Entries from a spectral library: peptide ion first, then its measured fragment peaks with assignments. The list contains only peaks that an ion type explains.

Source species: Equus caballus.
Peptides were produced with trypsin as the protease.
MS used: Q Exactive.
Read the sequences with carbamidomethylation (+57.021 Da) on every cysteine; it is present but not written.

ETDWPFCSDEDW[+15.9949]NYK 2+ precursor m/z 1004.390
- 159.091(100.0) <Imm-W>
- 328.113(29.1) <b3-18>
- 217.133(28.9) <int PF-28>
- 346.124(22.7) <b3>
- 136.076(21.4) <Imm-Y>
- 1477.569(20.3) <y11 isotope>
- 1476.569(20.3) <y11>
- 245.128(19.3) <int PF>
- 129.102(19.1) <y1-18>
- 120.081(19.0) <Imm-F>
- 147.112(18.9) <y1>
- 130.086(16.3) <y1-17>
- 626.291(13.7) <y4>
- 1072.418(13.5) <y8>
- 310.175(12.5) <y2>
- 1232.453(12.2) <y9>
- 213.087(11.8) <b2-18>
- 424.218(11.7) <y3>
- 741.316(11.7) <y5>
- 607.217(10.5) <int PFCSD>
- 317.123(10.1) <int W[+15.9949]N>
- 102.055(9.8) <a1>
- 405.158(9.2) <int PFC>
- 870.361(9.0) <y6>
Match confidence: 90%